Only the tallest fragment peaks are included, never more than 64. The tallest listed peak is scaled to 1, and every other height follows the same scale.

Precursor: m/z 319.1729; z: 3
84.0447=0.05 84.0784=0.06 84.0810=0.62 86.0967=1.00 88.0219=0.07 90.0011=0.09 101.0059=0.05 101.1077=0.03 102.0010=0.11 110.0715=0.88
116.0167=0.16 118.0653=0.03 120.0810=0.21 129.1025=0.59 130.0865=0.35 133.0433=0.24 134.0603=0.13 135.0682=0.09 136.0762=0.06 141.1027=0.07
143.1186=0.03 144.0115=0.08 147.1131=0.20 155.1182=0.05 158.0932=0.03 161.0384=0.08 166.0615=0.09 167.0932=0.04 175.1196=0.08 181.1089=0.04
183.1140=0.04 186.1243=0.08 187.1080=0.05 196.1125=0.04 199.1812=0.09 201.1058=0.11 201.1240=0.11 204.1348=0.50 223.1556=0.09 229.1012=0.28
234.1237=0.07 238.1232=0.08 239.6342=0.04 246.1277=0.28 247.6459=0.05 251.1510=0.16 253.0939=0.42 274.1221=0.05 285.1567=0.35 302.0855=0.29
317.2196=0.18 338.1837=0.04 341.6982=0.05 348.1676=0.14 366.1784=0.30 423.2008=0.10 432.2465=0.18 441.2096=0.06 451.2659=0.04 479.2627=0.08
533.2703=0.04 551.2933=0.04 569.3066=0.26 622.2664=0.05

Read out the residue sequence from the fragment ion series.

Precursor record: m/z 319.1729 | charge 3+ | neutral mass 954.497 Da.

y series read C-terminus first; origin at water plus a proton (19.018):
y1 147.1131: +128.0953 = K
y2 204.1348: +57.0217 = G
y3 317.2196: +113.0848 = L/I
y4 432.2465: +115.0269 = D
y5 569.3066: +137.0601 = H
Interval from the last y ion to the full peptide (MH+): 386.20 = a gap that this step does not resolve

Reading, N- to C-terminus: <386.20>HDLGK (unresolved stretches are given as masses). Any L could be I.

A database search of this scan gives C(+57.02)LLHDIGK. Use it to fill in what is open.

C(+57.02)LL accounts for the 386.20 gap (calc. 386.199).
The peptide's calculated mass is 954.496 Da.

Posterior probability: 0.99
Annotation: 84.0810 immonium K-NH3, 86.0967 immonium L/I, 101.1077 immonium K, 110.0715 immonium H, 129.1025 y1-H2O, 130.0865 y1-NH3, 133.0433 a1, 147.1131 y1, 186.1243 y2-H2O, 187.1080 y2-NH3, 204.1348 y2, 223.1556 int. LH-CO, 246.1277 a2, 251.1510 int. LH, 253.0939 int. HD, 274.1221 b2, 285.1567 y5(2+), 317.2196 y3, 341.6982 y6(2+), 366.1784 int. LHD, 423.2008 int. HDIG, 432.2465 y4, 479.2627 int. LLHD, 551.2933 y5-H2O, 569.3066 y5